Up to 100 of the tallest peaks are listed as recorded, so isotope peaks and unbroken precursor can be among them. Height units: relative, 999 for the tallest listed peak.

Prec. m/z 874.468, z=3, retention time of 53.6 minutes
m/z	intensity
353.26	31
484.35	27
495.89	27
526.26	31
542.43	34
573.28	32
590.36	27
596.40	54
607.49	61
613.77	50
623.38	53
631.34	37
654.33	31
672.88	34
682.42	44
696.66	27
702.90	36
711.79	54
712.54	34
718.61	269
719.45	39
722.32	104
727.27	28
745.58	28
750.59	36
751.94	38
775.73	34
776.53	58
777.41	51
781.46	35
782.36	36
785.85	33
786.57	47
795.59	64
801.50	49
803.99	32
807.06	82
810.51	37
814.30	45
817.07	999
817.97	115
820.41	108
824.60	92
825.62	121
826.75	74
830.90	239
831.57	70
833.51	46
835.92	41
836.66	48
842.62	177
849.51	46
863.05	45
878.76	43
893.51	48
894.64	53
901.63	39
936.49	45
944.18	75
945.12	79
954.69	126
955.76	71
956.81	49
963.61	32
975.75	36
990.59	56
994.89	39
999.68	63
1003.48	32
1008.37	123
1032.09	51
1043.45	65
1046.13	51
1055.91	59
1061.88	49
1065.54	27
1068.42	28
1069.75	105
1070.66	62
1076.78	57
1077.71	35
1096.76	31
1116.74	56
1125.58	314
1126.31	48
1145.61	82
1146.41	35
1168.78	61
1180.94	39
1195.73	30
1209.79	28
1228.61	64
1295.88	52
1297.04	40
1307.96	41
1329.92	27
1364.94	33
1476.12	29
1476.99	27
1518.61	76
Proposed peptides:
  (ac)-SDKPHQNLAIIGHVDHGKSTLVGR (prob. 0.98)
Mods: acetylation on the N-terminus
Chemical formula: C113H185N37O35
Monoisotopic mass: 2620.3834 Da
Explained intensity: 21%
Bonds covered: 8 of 23
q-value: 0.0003
Measured neutral mass: 2620.382 Da
Assignments: 607.49: b5; 825.62: b15-H2O(2+) or y23-H2O(3+); 830.90: y16(2+); 849.51: b7; 944.18: y18(2+); 954.69: y9; 955.76: y9+i; 1008.37: y19(2+); 1069.75: y10; 1070.66: y10+i; 1125.58: y21(2+); 1168.78: y11

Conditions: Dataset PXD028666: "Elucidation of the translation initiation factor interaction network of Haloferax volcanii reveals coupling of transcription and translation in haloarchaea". The sample is from Haloferax volcanii. Sample details: material: cytoplasmic extract, nickel affinity eluate; extract: His6-tag co-affinity isolation, tryptic digest. The proteins were cleaved with trypsin. Peptides were fragmented with CID and the spectra were recorded on LTQ Orbitrap Velos. Fragment masses are of low resolution, good to about 0.5 m/z.